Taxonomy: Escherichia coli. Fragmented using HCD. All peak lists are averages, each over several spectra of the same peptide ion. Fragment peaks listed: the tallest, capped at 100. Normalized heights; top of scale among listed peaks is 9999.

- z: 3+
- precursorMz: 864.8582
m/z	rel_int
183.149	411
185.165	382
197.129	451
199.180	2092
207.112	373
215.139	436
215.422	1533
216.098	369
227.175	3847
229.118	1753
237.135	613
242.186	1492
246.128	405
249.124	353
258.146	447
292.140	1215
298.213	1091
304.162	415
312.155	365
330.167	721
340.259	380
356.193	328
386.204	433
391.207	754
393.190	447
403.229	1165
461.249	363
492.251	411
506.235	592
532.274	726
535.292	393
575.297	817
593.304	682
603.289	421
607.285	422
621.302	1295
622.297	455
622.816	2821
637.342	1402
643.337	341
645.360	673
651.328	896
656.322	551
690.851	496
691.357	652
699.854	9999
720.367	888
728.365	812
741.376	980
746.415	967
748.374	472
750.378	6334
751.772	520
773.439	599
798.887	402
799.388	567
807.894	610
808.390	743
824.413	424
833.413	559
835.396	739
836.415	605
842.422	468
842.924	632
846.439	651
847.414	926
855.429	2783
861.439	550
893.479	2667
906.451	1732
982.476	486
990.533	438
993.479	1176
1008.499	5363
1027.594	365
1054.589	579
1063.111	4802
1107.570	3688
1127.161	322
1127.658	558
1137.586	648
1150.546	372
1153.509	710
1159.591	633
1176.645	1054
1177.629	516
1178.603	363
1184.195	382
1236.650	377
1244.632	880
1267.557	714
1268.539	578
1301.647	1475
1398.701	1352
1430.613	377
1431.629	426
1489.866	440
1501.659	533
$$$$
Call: LLLKPLEGIERPALVTVLPHQQK (prob. 0.60) or something unlisted (prob. 0.40)
What each peak is: {"a2": 199.180, "b2": 227.175, "y2-NH3": 258.146, "b3": 340.259, "y3-NH3": 386.204, "y3": 403.229, "y5": 637.342, "y20 3+": 751.772, "y19-NH3 2+": 1054.589, "y19 2+": 1063.111, "y20 2+": 1127.161, "y20 2+ 13C": 1127.658}